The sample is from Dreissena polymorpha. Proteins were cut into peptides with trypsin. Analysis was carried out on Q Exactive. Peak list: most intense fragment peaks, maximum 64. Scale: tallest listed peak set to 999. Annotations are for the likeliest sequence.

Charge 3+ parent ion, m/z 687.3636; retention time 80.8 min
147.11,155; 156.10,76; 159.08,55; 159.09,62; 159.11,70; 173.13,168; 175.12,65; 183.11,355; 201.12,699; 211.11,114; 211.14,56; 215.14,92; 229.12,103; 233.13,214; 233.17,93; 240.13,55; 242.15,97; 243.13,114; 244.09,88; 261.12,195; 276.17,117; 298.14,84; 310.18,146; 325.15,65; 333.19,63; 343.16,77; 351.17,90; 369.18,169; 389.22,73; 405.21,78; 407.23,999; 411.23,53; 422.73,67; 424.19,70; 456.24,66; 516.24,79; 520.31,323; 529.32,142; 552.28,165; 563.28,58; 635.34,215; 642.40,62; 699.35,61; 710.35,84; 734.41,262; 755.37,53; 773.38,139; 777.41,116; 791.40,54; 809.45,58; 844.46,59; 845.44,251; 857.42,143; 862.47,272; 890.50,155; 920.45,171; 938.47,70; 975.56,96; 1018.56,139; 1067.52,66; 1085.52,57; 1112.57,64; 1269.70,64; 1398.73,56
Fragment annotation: 147.11 is y1 +K, 310.18 is y2 +Y, 407.23 is y3 +P, 520.31 is y4 +L, 635.34 is y5 +D, 734.41 is y6 +V, 862.47 is y7 +Q, 975.56 is y8 +I, 1269.70 is y10 +FF, 1398.73 is y11 +E, 229.12 is b2 +EV, 791.40 is b7, 938.47 is b8 +F, 1085.52 is b9 +F, 389.22 is y3-H2O, 844.46 is y7-H2O, 845.44 is y7-NH3, 422.73 is y7-H2O 2+, 211.11 is b2-H2O, 298.14 is b3-H2O, 369.18 is b4-H2O, 516.24 is b5-H2O, 773.38 is b7-H2O, 920.45 is b8-H2O, 1067.52 is b9-H2O, 201.12 is a2, 159.08 is int(SA), 211.14 is int(LP), 233.13 is int(PY-CO), 242.15 is int(IQ), 261.12 is int(PY), 276.17 is int(FK), 343.16 is int(QVD), 405.21 is int(FKE), 424.19 is int(EFF), 456.24 is int(IQVD), 552.28 is int(FKEF)
Best match: EVSAFKEFFIQVDLPYK 99%
Modified residues: none
Error: +1.1 ppm
Share of listed intensity explained: 70%
Measured neutral mass: 2059.069 Da
Order not shown by the fragments: E1-V2, S3-K6